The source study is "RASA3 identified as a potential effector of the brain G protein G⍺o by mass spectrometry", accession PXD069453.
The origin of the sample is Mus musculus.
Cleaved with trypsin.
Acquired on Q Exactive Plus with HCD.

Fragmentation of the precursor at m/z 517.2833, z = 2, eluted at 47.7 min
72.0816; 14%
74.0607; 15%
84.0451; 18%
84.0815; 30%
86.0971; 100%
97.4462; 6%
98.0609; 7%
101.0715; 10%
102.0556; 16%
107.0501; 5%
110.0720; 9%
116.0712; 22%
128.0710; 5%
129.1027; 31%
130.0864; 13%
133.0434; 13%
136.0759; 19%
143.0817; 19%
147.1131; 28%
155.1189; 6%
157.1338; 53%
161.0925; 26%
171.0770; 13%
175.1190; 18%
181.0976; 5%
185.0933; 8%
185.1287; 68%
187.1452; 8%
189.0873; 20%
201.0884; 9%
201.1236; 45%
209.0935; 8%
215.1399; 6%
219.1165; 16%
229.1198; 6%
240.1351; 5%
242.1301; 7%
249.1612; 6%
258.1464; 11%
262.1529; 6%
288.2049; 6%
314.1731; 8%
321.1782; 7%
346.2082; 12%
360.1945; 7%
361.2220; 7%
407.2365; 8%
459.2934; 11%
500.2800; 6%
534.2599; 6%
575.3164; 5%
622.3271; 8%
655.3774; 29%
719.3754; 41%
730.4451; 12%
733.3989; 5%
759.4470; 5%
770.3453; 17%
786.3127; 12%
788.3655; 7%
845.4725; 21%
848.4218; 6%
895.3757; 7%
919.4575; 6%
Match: STDGTILAQK (90%)
PTMs: none
Calculated mass: 1032.5451 Da
Precursor mass error: +6.7 ppm
Explained intensity: 37%
Bond coverage: 5 of 9
Protein match: Metabotropic glycine receptor (Gpr158, Q8C419)
Position in protein: 64-73
Stretches of unproven order: S1-T2, G4-I6, A8-Q9
Labelled peaks:
| m/z | ion |
|---|---|
| 74.0607 | imm T |
| 84.0451 | imm Q-NH3 |
| 84.0815 | imm K-NH3 |
| 86.0971 | imm L/I |
| 101.0715 | imm Q |
| 129.1027 | y1-H2O |
| 130.0864 | y1-NH3 |
| 147.1131 | y1 |
| 161.0925 | a2 |
| 171.0770 | b2-H2O |
| 189.0873 | b2 |
| 258.1464 | y2-NH3 |
| 346.2082 | y3 |
| 459.2934 | y4 |
| 730.4451 | y7 |
| 845.4725 | y8 |